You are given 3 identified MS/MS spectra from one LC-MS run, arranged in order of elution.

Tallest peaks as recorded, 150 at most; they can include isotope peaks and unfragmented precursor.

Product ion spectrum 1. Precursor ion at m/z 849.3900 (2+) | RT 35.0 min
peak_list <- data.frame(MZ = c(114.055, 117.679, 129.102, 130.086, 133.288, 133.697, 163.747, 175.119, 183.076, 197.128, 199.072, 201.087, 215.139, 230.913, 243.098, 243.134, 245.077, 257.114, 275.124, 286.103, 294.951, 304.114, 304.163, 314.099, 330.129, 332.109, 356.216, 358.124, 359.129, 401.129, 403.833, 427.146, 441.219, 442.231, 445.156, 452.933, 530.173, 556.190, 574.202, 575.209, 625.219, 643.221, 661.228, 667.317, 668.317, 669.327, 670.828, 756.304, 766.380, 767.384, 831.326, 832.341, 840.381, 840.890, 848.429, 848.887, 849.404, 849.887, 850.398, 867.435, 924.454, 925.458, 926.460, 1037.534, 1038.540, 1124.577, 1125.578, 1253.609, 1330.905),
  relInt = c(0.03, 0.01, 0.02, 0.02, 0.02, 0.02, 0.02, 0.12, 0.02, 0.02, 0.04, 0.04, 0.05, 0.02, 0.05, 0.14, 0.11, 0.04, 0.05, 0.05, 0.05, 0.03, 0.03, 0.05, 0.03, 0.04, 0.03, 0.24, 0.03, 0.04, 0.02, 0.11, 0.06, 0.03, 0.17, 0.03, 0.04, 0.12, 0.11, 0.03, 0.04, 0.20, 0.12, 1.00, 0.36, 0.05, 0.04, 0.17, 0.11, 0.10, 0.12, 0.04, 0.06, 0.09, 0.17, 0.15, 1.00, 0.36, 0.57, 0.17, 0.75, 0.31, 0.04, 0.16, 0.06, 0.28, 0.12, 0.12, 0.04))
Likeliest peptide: (+43.01)-AENSESLGTVPEHER (confidence 99%)
Precursor error: +0.1 ppm
Fragment annotation: 667.317 y5 | 924.454 y8 | 668.317 y5 M+1 | 925.458 y8 M+1 | 1124.577 y10 | 643.221 b6-H2O | 867.435 y7 | 756.304 b7-H2O | 1037.534 y9 | 175.119 y1 | 1125.578 y10 M+1 | 1253.609 y11 | 556.190 b5-H2O | 766.380 y6 | 574.202 b5 | 767.384 y6 M+1 | 840.890 p-NH3++ | 840.381 p-H2O++ | 441.219 y3 | 1038.540 y9 M+1 | 286.103 internal SES-H2O | 670.828 y12++ | 926.460 y8 M+2 | 304.114 internal SES | 304.163 y2 | 575.209 b5 M+1 | 197.128 internal VP

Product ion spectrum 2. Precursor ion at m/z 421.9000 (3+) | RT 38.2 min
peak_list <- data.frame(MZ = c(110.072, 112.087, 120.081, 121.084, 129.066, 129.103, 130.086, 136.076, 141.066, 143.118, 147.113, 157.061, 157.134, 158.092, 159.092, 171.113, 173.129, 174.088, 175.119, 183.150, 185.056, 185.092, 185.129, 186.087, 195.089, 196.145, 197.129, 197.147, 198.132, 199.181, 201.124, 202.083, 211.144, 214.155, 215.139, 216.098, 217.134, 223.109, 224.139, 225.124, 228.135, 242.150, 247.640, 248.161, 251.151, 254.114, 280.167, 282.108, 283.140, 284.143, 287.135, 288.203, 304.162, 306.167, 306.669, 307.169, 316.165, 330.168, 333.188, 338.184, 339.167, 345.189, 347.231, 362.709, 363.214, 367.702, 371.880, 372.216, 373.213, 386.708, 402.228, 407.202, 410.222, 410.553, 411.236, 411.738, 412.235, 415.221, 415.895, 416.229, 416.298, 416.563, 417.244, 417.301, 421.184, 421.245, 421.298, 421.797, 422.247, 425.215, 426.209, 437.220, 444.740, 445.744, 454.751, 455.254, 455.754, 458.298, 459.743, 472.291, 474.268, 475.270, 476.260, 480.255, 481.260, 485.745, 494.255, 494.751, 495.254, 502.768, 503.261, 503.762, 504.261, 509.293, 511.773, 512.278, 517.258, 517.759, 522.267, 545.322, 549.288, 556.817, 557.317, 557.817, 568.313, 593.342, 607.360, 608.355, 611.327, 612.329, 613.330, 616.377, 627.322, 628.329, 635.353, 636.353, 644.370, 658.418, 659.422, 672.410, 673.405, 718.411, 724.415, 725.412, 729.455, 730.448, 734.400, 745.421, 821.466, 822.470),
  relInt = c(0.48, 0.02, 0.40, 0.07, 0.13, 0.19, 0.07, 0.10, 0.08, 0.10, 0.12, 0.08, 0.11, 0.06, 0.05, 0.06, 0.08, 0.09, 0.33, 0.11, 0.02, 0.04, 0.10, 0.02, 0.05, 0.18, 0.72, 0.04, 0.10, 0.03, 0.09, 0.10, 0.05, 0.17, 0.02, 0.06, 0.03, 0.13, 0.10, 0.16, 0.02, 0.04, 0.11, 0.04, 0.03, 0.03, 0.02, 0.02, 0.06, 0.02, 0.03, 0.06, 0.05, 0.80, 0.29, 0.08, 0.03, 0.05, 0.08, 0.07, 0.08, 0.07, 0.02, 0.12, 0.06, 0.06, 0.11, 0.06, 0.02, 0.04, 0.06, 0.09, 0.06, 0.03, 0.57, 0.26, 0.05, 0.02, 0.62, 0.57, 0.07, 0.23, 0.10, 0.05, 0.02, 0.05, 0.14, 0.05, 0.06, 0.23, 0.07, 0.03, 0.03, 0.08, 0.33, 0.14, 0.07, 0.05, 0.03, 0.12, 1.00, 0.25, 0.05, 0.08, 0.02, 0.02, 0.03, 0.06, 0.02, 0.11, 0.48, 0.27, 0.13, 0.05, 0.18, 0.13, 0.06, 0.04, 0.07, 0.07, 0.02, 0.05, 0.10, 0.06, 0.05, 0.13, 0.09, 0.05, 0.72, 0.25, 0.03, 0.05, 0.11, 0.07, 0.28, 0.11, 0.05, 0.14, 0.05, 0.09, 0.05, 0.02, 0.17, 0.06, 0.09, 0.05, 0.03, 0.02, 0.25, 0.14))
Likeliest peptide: QLNSPLHGLER (confidence 99%)
Precursor error: +4.0 ppm
Fragment annotation: 474.268 y4 | 306.167 y5++ | 611.327 y5 | 415.895 p-H2O+++ | 416.229 p-H2O+++ M+1 | 411.236 y7++ | 503.261 y9-NH3++ | 110.072 imm. H | 175.119 y1 | 454.751 y8++ | 306.669 y5++ M+1 | 635.353 b6-H2O | 503.762 y9-NH3++ M+1 | 411.738 y7++ M+1 | 475.270 y4 M+1 | 821.466 y7 | 612.329 y5 M+1 | 416.563 p-H2O+++ M+2 | 425.215 b4-H2O | 511.773 y9++ | 214.155 a2 | 724.415 y6 | 225.124 b2-NH3 | 822.470 y7 M+1 | 455.254 y8++ M+1 | 512.278 y9++ M+1 | 504.261 y9-NH3++ M+2 | 362.709 y6++ | 636.353 b6-H2O M+1 | 502.768 y9-H2O++ | 183.150 internal PL-CO | 417.244 y3 | 202.083 internal NS | 143.118 internal GL-CO | 224.139 b2-H2O | 174.088 internal NS-CO | 445.744 y8-H2O++ | 307.169 y5++ M+2 | 339.167 b3-NH3 | 338.184 b3-H2O | 522.267 b5-H2O | 455.754 y8++ M+2 | 725.412 y6 M+1 | 363.214 y6++ M+1 | 158.092 y1-NH3 | 402.228 y7-H2O++ | 171.113 internal GL | 211.144 internal PL | 568.313 y10++ | 195.089 internal HG | 304.162 y2 | 386.708 b7-H2O++ | 242.150 b2 | 185.092 internal SP | 613.330 y5 M+2 | 287.135 y2-NH3 | 251.151 internal LH | 228.135 internal LN | 415.221 b8-H2O++ | 112.087 imm. R-NH3

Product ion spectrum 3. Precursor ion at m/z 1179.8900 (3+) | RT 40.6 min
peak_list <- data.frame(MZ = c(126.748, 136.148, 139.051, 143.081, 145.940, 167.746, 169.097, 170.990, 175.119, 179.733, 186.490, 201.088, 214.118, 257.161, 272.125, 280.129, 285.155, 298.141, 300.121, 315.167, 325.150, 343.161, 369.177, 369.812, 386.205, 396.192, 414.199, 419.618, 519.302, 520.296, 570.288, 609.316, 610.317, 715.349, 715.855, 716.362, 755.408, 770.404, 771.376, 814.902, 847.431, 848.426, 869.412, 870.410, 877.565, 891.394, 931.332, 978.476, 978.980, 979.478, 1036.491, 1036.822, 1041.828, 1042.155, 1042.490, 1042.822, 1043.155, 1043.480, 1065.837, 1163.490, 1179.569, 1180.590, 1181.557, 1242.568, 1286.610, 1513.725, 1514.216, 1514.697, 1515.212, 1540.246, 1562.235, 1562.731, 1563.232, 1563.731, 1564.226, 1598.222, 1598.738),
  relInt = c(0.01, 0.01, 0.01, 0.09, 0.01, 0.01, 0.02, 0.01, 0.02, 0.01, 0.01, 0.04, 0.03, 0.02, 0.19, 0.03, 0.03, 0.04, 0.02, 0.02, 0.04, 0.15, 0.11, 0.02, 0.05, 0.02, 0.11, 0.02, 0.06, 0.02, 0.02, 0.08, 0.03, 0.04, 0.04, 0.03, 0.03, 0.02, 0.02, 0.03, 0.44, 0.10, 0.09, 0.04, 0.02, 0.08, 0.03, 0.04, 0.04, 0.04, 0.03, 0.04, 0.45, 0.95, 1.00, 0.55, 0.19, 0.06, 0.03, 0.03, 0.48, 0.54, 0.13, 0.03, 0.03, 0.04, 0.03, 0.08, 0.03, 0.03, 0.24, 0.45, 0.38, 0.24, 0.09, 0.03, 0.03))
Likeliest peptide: AAEAAPPTQEAQGETEPTEQAPDALEQAADTSRR isolated at M+1 (confidence 90%)
Fragment annotation: 1562.731 y29++ M+1 | 1563.232 y29++ M+2 | 1562.235 y29++ | 1563.731 y29++ M+3 | 272.125 b3 | 343.161 b4 | 414.199 b5 | 369.177 internal EAAP | 143.081 b2 | 609.316 y11++ | 519.302 y4 | 386.205 a5 | 325.150 b4-H2O | 715.349 y13++ | 978.476 y18++ | 978.980 y18++ M+1 | 979.478 y18++ M+2 | 715.855 y13++ M+1 | 814.902 y15++ | 716.362 y13++ M+2 | 396.192 b5-H2O | 315.167 a4 | 175.119 y1

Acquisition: The analysed material came from Homo sapiens. Proteins were proteolysed with trypsin. How were the ions fragmented? By HCD.